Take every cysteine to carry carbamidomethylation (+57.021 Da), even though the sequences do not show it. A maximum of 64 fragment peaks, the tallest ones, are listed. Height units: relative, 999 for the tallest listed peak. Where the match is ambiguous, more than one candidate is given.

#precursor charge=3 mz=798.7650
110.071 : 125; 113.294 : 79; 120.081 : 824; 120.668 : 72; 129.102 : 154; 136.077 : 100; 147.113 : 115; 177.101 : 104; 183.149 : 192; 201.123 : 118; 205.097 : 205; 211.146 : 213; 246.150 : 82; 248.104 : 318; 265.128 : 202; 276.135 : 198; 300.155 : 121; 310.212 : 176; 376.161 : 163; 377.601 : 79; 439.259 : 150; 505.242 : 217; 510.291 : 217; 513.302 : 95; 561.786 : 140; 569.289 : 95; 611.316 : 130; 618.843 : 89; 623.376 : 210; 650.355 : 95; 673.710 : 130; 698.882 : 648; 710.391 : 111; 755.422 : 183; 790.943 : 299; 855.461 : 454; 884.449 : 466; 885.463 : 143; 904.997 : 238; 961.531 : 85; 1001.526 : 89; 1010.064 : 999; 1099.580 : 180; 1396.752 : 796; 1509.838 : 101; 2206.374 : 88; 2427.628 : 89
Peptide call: [+43.0058]-GFQPLVEALPSISKPHSTSTVR (more likely than not, 70%); or something else (less likely, 30%)
Measured neutral mass: 2393.273 Da
Peak labels:
y19^2 1010.064
imm F 120.081
y13 1396.752
y13^2 698.882
y8 884.449
y16^2 855.461
b2 248.104
y15^2 790.943
y17^2 904.997
internal PLVEA 510.291
internal PL 211.146
internal PLVEAL 623.376
internal FQ 276.135
internal PL-28 183.149
y14^2 755.422
y10 1099.580
internal PLV 310.212
b3 376.161
y19^3 673.710
imm H 110.071
internal VEA 300.155
internal SI 201.123
y14 1509.838
internal PSISK 513.302
y6 650.355
b19-18^2 1001.526
y18^2 961.531

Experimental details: Organisms in this study: Homo sapiens and Mus musculus. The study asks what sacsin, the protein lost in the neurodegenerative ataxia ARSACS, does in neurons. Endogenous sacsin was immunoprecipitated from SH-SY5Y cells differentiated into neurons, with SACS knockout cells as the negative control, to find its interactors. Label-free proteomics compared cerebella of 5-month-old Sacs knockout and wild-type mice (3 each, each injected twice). Recorded for this sample: strain: C57BL/6; material: cerebellum; genotype: Sacs knockout; extract: whole tissue lysate (8 M urea); method: Orbitrap Exploris 480. The sample was digested using trypsin. The fragments were produced by HCD.